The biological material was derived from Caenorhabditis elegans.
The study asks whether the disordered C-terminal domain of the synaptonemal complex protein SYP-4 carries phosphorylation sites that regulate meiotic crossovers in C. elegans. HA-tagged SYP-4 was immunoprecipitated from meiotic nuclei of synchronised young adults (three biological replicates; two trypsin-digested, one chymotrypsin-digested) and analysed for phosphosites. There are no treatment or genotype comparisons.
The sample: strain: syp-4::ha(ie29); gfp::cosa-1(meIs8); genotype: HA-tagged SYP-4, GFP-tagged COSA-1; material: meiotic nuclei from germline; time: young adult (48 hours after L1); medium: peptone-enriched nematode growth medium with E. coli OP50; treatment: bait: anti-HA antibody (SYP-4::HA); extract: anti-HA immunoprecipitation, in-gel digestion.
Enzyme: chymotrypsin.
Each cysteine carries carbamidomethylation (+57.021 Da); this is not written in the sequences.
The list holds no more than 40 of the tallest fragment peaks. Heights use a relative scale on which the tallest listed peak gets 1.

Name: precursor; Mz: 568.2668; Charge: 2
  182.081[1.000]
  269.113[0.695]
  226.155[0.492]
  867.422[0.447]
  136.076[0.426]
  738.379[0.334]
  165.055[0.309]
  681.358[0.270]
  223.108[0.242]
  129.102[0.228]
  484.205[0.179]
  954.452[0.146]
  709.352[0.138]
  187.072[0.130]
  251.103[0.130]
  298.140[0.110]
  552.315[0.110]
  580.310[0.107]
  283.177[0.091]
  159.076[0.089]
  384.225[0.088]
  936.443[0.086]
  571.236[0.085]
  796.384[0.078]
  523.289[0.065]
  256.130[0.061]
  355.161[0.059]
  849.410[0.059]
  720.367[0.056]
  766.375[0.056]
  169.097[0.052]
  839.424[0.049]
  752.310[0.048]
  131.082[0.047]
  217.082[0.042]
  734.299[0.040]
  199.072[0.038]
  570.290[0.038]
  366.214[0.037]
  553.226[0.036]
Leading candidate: TGPKPAEGESY (prob. 0.99)
Chemical formula: C49H74N12O19
Calculated mass: 1134.5193 Da
Cleavages seen: 8 of 10
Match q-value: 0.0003
Protein's organism: Caenorhabditis elegans
Precursor neutral mass: 1134.519 Da
Identified fragments: 131.082 a2, 136.076 immonium Y, 159.076 b2, 169.097 int PA, 182.081 y1, 187.072 int EG, 199.072 int ES-H2O, 217.082 int ES, 226.155 int PK, 251.103 y2-H2O, 256.130 b3, 269.113 y2, 283.177 int GPK, 298.140 int PAE, 355.161 int PAEG, 366.214 b4-H2O, 384.225 b4, 484.205 int PAEGE, 523.289 int PKPAE, 552.315 b6, 571.236 int PAEGES, 580.310 int PKPAEG, 681.358 b7, 720.367 b8-H2O, 734.299 y7-H2O, 738.379 b8, 752.310 y7, 839.424 a9, 849.410 b9-H2O, 867.422 b9, 936.443 b10-H2O, 954.452 b10